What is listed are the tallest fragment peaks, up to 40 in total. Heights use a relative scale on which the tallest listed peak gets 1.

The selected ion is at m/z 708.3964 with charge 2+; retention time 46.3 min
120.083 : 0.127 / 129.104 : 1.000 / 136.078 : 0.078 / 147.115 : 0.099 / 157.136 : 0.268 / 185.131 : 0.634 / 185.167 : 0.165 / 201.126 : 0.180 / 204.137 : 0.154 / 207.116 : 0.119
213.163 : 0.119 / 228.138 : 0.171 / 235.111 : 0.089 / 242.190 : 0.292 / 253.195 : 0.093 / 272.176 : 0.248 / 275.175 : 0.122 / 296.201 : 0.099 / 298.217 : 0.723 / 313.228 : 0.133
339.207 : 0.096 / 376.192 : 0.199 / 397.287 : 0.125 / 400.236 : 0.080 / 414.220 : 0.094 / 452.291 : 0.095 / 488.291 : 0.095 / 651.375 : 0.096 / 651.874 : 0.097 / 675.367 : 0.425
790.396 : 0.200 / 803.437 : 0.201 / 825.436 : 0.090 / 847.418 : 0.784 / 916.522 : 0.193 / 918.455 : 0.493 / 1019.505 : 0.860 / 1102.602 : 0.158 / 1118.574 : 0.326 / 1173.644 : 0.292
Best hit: AIIVTAGN[Deamidated]GAFQPR
ID confidence: 0.99
Lower-ranked matches: n/a
Formula: C63H102N18O19; Calculated monoisotopic mass: 1414.7569 Da; Mass error: +15.1 ppm; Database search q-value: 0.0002
Fragment annotation:
* 1019.505 = y(10)
* 847.418 = y(8)
* 298.217 = b(3)
* 185.131 = b(2)
* 918.455 = y(9)
* 675.367 = y(6)
* 1118.574 = y(11)
* 157.136 = a(2)
* 272.176 = y(2)
* 790.396 = y(7)
* 201.126 = internal VT
* 185.167 = internal IV-CO
* 120.083 = Imm-F
* 397.287 = b(4)
* 213.163 = internal IV
* 400.236 = y(3)

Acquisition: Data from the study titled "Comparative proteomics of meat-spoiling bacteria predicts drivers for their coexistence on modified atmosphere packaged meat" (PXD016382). Experimental condition: material: bacterial cells; medium: meat simulation medium; time: exponential growth phase. Protease for the digest: trypsin. The mass spectrometer used was Q Exactive HF-X, with HCD as the fragmentation method.